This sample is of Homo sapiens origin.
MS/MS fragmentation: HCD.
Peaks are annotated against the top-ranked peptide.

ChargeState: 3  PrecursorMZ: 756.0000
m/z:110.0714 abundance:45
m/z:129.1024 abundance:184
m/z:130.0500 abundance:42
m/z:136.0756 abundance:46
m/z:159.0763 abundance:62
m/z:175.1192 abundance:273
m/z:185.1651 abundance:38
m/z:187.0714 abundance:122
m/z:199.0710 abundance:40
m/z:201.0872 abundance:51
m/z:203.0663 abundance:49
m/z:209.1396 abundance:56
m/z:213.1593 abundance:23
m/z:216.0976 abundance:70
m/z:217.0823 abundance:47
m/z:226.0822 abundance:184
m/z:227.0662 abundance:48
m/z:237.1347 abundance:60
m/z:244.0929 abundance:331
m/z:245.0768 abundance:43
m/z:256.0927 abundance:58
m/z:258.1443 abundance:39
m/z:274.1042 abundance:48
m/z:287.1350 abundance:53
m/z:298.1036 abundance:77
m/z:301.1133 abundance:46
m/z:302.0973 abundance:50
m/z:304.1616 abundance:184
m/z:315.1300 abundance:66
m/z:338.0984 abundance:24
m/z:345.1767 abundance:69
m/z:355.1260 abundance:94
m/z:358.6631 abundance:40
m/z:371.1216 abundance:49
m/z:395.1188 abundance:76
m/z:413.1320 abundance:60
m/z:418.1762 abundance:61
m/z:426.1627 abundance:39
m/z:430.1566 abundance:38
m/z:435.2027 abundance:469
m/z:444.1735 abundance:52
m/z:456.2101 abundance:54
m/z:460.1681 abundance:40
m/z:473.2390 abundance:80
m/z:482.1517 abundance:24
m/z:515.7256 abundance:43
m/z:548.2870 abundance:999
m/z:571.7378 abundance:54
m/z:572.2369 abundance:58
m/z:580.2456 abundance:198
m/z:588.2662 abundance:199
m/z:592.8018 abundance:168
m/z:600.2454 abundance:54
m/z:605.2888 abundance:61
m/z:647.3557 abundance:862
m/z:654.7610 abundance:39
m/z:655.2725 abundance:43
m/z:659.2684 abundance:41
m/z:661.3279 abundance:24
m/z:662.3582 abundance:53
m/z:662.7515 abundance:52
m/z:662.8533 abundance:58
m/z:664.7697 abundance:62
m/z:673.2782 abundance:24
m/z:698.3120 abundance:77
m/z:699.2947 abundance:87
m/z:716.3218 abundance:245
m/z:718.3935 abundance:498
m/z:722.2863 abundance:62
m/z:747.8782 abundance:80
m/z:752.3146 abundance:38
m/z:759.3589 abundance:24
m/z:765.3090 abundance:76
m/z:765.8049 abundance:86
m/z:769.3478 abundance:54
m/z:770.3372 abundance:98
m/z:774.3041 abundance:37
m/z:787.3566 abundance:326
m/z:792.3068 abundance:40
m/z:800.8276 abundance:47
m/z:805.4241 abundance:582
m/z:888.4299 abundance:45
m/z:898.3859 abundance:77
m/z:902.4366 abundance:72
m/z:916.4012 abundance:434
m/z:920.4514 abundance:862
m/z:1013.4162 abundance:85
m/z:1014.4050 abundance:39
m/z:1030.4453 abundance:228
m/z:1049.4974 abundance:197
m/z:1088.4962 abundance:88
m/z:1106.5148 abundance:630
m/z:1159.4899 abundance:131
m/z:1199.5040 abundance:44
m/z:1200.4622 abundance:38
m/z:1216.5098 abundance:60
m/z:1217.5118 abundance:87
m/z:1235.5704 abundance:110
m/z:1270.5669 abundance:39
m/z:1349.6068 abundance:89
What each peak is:
y1 175.1192
y2 304.1616
y3 435.2027
y4 548.2870
y5 647.3557
y6 718.3935
y7 805.4241
y8 920.4514
y9 1049.4974
y10 1106.5148
y12 1349.6068
b3 345.1767
b4 473.2390
b5 588.2662
b6 716.3218
b6(2+) 358.6631
b7 787.3566
b8 916.4012
b9 1030.4453
b9(2+) 515.7256
b10 1159.4899
b10(2+) 580.2456
b11 1216.5098
b12(2+) 673.2782
b14(2+) 774.3041
y2-17 287.1350
y3-17 418.1762
y8-18 902.4366
y10-18 1088.4962
b4-17 456.2101
b6-18 698.3120
b6-17 699.2947
b7-18 769.3478
b7-17 770.3372
b8-18 898.3859
b9-17 1013.4162
b10-17(2+) 571.7378
b11-17(2+) 600.2454
b12-17(2+) 664.7697
b13-17(2+) 722.2863
b14-18(2+) 765.3090
b15-18(2+) 800.8276
a7 759.3589
internal-SA 159.0763
internal-VL-28 185.1651
internal-EG 187.0714
internal-SE-18 199.0710
internal-AE 201.0872
internal-DS 203.0663
internal-VL 213.1593
internal-QD-28 216.0976
internal-SE 217.0823
internal-ED-18 227.0662
internal-QD 244.0929
internal-ED 245.0768
internal-DSA-18 256.0927
internal-SAV 258.1443
internal-DSA 274.1042
internal-NEG 301.1133
internal-GED 302.0973
internal-DQA 315.1300
internal-ENEG 430.1566
internal-DQAE 444.1735
internal-SEQD 460.1681
b10-17(2+) isotope 572.2369
b14-18(2+) isotope 765.8049
b11 isotope 1217.5118
What it could be: {"KSEQDQAENEGEDSAVLMER picked at isotope +1": "probable, 90%"}
Mods: none
Molecular formula: C89H145N27O40S
Calculated mass: 2263.9863 Da
Explained intensity: 84%
Bond coverage: 17 of 19
Observed mass: 2264.978 Da (M+1 peak)